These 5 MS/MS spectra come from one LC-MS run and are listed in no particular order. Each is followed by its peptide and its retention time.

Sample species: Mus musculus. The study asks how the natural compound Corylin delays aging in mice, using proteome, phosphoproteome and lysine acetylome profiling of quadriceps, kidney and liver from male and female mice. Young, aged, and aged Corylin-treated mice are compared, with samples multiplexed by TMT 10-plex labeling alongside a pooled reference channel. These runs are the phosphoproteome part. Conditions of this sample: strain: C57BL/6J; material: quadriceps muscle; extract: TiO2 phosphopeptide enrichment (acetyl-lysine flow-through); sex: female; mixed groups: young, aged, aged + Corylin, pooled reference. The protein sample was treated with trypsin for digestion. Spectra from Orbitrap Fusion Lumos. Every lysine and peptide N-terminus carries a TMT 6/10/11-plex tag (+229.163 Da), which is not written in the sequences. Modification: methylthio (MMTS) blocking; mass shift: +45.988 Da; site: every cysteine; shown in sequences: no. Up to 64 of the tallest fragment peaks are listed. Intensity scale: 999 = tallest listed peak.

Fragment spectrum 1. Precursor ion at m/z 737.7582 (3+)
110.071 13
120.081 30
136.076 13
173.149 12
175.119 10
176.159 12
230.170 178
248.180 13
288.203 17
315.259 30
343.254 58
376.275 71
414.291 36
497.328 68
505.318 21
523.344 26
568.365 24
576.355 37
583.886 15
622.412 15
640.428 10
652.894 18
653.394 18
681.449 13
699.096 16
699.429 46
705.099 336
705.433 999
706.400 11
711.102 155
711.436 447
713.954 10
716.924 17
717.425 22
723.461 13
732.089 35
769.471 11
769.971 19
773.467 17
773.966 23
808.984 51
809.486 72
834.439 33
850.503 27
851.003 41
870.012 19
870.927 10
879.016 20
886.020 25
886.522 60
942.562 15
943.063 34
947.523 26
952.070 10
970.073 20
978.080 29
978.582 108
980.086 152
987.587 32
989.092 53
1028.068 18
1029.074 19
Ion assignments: [(705.099, "precursor-H3PO4+++"), (230.170, "whole tag"), (809.486, "y(10)++ isotope"), (376.275, "y(1)+"), (497.328, "b(3)-H3PO4+"), (343.254, "b(1)+"), (808.984, "y(10)++"), (851.003, "y(11)-H3PO4++ isotope"), (576.355, "y(3)+"), (414.291, "b(2)+"), (732.089, "precursor-NH3+++"), (834.439, "y(5)+"), (315.259, "a(1)+"), (850.503, "y(11)-H3PO4++"), (947.523, "y(6)+"), (886.020, "y(12)-H3PO4++"), (568.365, "b(4)-H3PO4+"), (773.966, "y(9)++ isotope"), (717.425, "y(8)++ isotope"), (505.318, "y(2)+"), (769.971, "b(10)-H3PO4++ isotope"), (653.394, "y(7)++ isotope"), (652.894, "y(7)++"), (716.924, "y(8)++"), (773.467, "y(9)++"), (583.886, "b(7)-H3PO4++"), (681.449, "b(5)-H3PO4+"), (769.471, "b(10)-H3PO4++"), (640.428, "b(8)-H3PO4++")]
Best match: LAT(ph)ALQKLEEAEK
Chance of being right: 0.99
Eluted at 78.0 min

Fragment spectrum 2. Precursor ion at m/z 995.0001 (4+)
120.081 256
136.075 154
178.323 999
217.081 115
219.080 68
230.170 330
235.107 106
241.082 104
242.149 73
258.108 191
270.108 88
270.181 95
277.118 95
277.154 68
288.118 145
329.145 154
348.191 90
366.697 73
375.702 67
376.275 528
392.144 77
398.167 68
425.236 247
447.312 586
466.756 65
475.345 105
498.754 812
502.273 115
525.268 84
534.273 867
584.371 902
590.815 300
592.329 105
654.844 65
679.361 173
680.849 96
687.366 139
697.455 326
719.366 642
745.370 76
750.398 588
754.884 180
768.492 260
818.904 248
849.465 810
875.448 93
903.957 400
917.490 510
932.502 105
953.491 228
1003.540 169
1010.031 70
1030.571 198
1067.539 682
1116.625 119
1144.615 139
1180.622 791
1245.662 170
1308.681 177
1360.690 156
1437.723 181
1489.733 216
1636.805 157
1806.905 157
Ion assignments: [(584.371, "y(3)+"), (849.465, "b(6)+"), (1180.622, "b(9)+"), (1067.539, "b(8)+"), (750.398, "b(5)+"), (447.312, "y(2)+"), (376.275, "y(1)+"), (917.490, "y(6)+"), (903.957, "y(14)++"), (230.170, "whole tag"), (697.455, "y(4)+"), (768.492, "y(5)+"), (120.081, "immonium F"), (818.904, "y(12)++"), (953.491, "y(15)++"), (1489.733, "y(11)+"), (1030.571, "y(7)+"), (258.108, "internal QE"), (1437.723, "b(11)+"), (1308.681, "b(10)+"), (679.361, "b(4)+"), (1245.662, "y(9)+"), (1003.540, "b(8)-CH4SO+"), (1806.905, "y(14)+"), (1636.805, "y(12)+"), (1360.690, "y(10)+"), (136.075, "immonium Y"), (329.145, "internal QEA"), (288.118, "internal EAS"), (1144.615, "y(8)+"), (1116.625, "b(9)-CH4SO+"), (217.081, "internal SE"), (235.107, "internal AY"), (592.329, "b(3)+"), (932.502, "b(7)-CH4SO+"), (680.849, "y(10)++"), (277.118, "internal FE"), (270.181, "internal LVG"), (875.448, "y(13)++"), (348.191, "internal AYL"), (270.108, "internal EAS-H2O"), (392.144, "internal FED"), (745.370, "y(11)++"), (242.149, "internal LQ"), (1010.031, "y(16)++"), (277.154, "internal YL"), (219.080, "internal M(ox)A")]
Best match: FQSSAVM(ox)ALQEASEAYLVGLFEDTNLCAIHAK
Chance of being right: 0.99
Eluted at 87.4 min

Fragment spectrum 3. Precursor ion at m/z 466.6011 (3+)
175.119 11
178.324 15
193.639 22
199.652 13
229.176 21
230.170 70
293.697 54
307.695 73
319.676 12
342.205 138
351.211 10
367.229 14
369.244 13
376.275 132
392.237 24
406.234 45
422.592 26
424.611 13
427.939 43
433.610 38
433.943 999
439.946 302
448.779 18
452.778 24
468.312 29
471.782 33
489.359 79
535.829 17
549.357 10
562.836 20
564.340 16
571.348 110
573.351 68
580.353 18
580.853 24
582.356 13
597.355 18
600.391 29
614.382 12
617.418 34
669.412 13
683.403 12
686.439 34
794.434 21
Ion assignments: [(433.943, "precursor-H3PO4+++"), (342.205, "b(4)-H3PO4++"), (376.275, "y(1)+"), (489.359, "y(2)+"), (307.695, "b(3)++"), (230.170, "whole tag"), (406.234, "b(5)-H3PO4++"), (617.418, "y(3)+"), (686.439, "y(4)-H3PO4+"), (600.391, "y(3)-NH3+"), (468.312, "b(2)-NH3+"), (193.639, "b(1)++"), (597.355, "b(3)-NH3+"), (614.382, "b(3)+"), (683.403, "b(4)-H3PO4+")]
Best match: RVES(ph)QLK
Chance of being right: 0.99
Eluted at 30.5 min

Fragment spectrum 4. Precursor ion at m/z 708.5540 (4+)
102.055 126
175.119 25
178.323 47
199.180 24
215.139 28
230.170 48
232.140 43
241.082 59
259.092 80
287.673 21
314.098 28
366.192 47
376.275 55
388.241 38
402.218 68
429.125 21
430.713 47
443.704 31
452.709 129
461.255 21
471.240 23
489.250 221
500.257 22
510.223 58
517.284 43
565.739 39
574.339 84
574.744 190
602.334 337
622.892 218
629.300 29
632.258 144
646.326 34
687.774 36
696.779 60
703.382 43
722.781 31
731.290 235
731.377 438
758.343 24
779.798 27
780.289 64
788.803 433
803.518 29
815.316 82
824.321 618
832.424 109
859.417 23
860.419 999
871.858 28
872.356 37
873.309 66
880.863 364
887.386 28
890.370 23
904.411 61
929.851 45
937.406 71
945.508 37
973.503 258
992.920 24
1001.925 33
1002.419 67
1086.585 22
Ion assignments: [(860.419, "b(6)+"), (824.321, "y(14)-H3PO4++"), (731.377, "b(5)+"), (788.803, "y(13)-H3PO4++"), (880.863, "y(15)-H3PO4++"), (602.334, "b(4)+"), (973.503, "b(7)+"), (731.290, "y(12)-H3PO4++"), (489.250, "b(3)+"), (574.744, "y(9)++"), (632.258, "y(10)++"), (452.709, "y(7)++"), (102.055, "immonium E"), (832.424, "a(6)+"), (574.339, "a(4)+"), (259.092, "internal EE"), (937.406, "y(16)-H3PO4++"), (402.218, "b(2)+"), (1002.419, "y(8)-NH3+"), (873.309, "y(14)++"), (904.411, "y(7)+"), (696.779, "y(11)++"), (241.082, "internal EE-H2O"), (510.223, "y(8)++"), (230.170, "whole tag"), (929.851, "y(15)++"), (232.140, "y(2)+"), (703.382, "a(5)+"), (517.284, "y(4)+"), (565.739, "y(9)-H2O++"), (388.241, "y(3)+"), (945.508, "a(7)+"), (687.774, "y(11)-H2O++"), (646.326, "y(5)+"), (1001.925, "y(17)-H3PO4++"), (443.704, "y(7)-H2O++"), (629.300, "y(5)-NH3+"), (887.386, "y(7)-NH3+"), (175.119, "y(1)+"), (758.343, "y(6)-NH3+"), (471.240, "b(3)-H2O+"), (1086.585, "b(8)+"), (500.257, "y(4)-NH3+"), (461.255, "a(3)+")]
Best match: GDSIEEILADS(ph)EDEDEEEERGR
Chance of being right: 0.99
Eluted at 58.0 min

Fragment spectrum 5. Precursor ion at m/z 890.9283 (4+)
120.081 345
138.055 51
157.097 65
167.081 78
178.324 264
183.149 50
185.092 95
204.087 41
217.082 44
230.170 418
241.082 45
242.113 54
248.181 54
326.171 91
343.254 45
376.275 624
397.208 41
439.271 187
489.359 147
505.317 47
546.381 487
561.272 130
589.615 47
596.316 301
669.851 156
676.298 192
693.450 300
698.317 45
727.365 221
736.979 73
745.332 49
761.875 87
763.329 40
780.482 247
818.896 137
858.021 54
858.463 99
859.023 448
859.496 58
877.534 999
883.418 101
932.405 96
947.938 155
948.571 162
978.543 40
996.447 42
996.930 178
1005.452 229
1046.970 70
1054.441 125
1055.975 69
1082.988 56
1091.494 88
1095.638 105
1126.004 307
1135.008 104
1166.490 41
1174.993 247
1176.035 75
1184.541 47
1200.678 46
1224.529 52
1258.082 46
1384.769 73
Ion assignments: [(877.534, "y(6)+"), (376.275, "y(1)+"), (546.381, "y(3)+"), (230.170, "whole tag"), (120.081, "immonium F"), (596.316, "b(7)++"), (693.450, "y(4)+"), (780.482, "y(5)+"), (1174.993, "b(17)-H2O++"), (1005.452, "b(14)-H3PO4++"), (727.365, "b(9)++"), (676.298, "b(4)+"), (439.271, "y(6)++"), (996.930, "b(13)++"), (948.571, "y(7)+"), (669.851, "b(8)++"), (947.938, "b(13)-H3PO4++"), (489.359, "y(2)+"), (818.896, "b(11)-H3PO4++"), (561.272, "b(3)+"), (1054.441, "b(14)++"), (1095.638, "y(8)+"), (1135.008, "b(17)-H3PO4++"), (883.418, "b(12)-H3PO4++"), (932.405, "b(12)++"), (185.092, "internal PS"), (1091.494, "b(16)-H3PO4++"), (761.875, "b(10)-H3PO4++"), (167.081, "internal PS-H2O"), (1055.975, "b(15)-H3PO4++"), (157.097, "internal PS-CO"), (1224.529, "b(18)-H2O++"), (1184.541, "b(18)-H3PO4++"), (1258.082, "b(19)-H3PO4++"), (217.082, "internal DT"), (763.329, "b(5)+")]
Best match: SEDDSAKFDS(ph)NEEDTASVFAPSFGLK
Chance of being right: 0.99
Eluted at 71.0 min